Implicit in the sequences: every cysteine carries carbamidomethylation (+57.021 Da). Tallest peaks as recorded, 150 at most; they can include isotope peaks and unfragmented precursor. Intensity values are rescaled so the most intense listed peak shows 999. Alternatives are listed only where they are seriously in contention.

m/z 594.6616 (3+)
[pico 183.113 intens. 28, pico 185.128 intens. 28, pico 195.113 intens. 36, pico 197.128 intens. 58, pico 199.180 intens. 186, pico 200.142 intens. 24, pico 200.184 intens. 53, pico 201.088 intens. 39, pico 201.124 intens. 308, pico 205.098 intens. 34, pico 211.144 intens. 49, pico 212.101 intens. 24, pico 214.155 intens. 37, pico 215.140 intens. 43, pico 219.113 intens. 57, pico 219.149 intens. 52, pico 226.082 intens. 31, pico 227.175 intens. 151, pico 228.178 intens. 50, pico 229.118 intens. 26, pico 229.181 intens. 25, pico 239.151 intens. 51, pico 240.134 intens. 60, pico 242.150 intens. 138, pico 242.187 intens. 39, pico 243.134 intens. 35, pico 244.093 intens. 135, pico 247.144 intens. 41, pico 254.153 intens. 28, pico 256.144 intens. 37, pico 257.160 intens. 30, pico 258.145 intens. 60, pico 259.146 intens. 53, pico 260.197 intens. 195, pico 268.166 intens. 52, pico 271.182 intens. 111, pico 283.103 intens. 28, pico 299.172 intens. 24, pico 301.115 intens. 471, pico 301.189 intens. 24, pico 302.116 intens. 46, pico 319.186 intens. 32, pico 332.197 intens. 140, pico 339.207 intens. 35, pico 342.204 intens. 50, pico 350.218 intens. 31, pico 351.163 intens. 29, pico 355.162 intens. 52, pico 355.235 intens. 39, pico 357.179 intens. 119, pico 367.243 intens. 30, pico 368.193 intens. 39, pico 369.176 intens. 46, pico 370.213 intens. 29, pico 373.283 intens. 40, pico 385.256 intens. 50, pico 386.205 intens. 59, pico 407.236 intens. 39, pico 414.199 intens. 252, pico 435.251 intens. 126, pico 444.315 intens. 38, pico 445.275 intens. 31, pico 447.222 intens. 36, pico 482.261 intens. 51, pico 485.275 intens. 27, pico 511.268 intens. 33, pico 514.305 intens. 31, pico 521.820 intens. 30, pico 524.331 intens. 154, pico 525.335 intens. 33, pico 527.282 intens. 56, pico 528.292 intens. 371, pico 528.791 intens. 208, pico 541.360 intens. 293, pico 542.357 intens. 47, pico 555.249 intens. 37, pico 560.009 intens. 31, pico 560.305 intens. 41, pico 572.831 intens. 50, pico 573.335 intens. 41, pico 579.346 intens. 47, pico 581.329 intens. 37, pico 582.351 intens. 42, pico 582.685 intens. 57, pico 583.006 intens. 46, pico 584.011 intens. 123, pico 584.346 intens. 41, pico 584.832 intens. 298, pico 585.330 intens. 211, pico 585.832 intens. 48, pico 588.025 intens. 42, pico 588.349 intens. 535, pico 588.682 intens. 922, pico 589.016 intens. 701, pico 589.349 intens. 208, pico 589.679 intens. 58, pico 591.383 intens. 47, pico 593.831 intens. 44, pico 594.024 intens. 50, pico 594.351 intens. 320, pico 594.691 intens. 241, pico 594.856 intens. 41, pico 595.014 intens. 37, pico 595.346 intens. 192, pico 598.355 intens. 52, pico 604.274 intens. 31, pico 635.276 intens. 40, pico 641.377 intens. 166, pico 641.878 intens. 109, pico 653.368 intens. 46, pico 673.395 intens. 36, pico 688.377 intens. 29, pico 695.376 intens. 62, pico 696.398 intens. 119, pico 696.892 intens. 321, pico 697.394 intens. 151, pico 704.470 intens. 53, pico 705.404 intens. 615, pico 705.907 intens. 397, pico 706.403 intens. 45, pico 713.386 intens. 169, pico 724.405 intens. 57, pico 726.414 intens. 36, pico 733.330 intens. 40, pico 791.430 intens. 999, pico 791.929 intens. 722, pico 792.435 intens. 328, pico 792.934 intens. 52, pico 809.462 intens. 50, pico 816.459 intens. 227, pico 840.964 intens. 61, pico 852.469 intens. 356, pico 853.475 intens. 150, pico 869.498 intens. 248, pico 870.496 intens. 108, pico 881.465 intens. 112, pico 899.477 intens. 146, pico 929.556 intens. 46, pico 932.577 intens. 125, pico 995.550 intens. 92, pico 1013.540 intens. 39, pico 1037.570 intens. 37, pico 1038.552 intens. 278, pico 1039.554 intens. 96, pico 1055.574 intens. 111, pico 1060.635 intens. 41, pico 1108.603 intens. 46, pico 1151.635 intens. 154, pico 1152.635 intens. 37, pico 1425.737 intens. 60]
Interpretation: TVGDQLLWGAAEPLRR
How sure: near certain, 99%
Modifications: none; Chemical formula: C79H128N24O23; Monoisotopic mass: 1780.9584 Da; Precursor error: +2.6 ppm; Intensity explained: 57%; Bond coverage: 9 of 15; Residues whose order the peaks leave open: G9-E12, P13-R16
Assignments: b2-H2O (183.11), int(LL-CO) (199.18), int(LL-CO) iso1 (200.18), int(AE) (201.09), b2 (201.12), int(PL) (211.14), int(QL-CO) (214.16), int(LL) (227.18), int(LL) iso1 (228.18), b3-H2O (240.13), int(QL) (242.15), int(DQ) (244.09), b3 (258.15), y4^2 (271.18), int(GDQ) (301.12), int(GDQ) iso1 (302.12), b4-H2O (355.16), int(QLL) (355.24), int(DQL) (357.18), int(PLR) (367.24), int(AAEP) (369.18), int(GDQL) (414.20), y8^2 (435.25), y4-NH3 (524.33), y4-NH3 iso1 (525.34), y9^2 (528.29), y9^2 iso1 (528.79), y4 (541.36), y10^2 (584.83), y10^2 iso1 (585.33), y10^2 iso2 (585.83), y11^2 (641.38), y11^2 iso1 (641.88), y5-NH3 (653.37), y12-H2O^2 (696.40), y12-NH3^2 (696.89), y12-NH3^2 iso1 (697.39), y12^2 (705.40), y12^2 iso1 (705.91), y12^2 iso2 (706.40), y6-NH3 (724.41), y14^2 (791.43), y14^2 iso1 (791.93), y14^2 iso2 (792.44), y14^2 iso3 (792.93), y15^2 (840.96), y8-NH3 (852.47), y8-NH3 iso1 (853.48), y8 (869.50), y8 iso1 (870.50), y9-H2O (1037.57), y9-NH3 (1038.55), y9-NH3 iso1 (1039.55), y9 (1055.57), y10-NH3 (1151.64), y10-NH3 iso1 (1152.64)

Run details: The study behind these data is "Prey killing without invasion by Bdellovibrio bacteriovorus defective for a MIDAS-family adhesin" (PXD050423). Experimental condition: organism: Escherichia coli prey with Bdellovibrio bacteriovorus predator; strain: B. bacteriovorus HD100 Δbd0875 on E. coli S17-1; material: empty bdelloplasts enriched by Percoll gradient; genotype: predator deletion of bd0875 (MIDAS adhesin). Cleaved with trypsin. Mass spectrometer: Q Exactive. Fragmentation method: HCD.